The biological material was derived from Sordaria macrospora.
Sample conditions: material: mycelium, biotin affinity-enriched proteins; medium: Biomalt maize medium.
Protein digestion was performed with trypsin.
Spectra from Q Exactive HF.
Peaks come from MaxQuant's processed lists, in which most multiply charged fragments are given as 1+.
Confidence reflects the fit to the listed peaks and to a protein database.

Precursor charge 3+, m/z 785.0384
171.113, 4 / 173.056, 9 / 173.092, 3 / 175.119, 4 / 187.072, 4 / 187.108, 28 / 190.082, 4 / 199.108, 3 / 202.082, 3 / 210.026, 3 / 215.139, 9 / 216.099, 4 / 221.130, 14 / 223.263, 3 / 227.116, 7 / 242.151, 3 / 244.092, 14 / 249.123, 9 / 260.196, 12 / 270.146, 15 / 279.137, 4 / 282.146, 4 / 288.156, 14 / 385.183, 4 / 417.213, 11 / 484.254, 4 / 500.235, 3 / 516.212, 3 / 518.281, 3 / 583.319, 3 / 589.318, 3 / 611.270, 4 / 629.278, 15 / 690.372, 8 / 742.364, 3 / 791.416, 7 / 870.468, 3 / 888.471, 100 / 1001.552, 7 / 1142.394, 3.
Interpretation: SVTFADDTNSADQLPTTAEELK
Confidence: 0.90
Mods: none
Elemental formula: C99H157N25O41
Theoretical neutral mass: 2352.0969 Da
Mass error: -1.5 ppm
Matched intensity: 81%
Bonds covered: 9 of 21
Observed mass: 2352.093 Da
Order not fixed by the main ion series: S1-V2, F4-Q13, L21-K22
Assigned peaks:
  260.196 y2
  518.281 y4
  589.318 y5
  690.372 y6
  791.416 y7
  888.471 y8
  1001.552 y9
  187.108 b2
  288.156 b3
  870.468 y8-18
  270.146 b3-18
  417.213 b4-18
  171.113 int(PT-28)
  173.092 int(TA)
  187.072 int(AD)
  199.108 int(PT)
  202.082 int(NS)
  216.099 int(TN)
  221.130 int(TF-28)
  242.151 int(QL)
  244.092 int(DQ)
  249.123 int(TF)
  500.235 int(PTTAE)
  629.278 int(PTTAEE)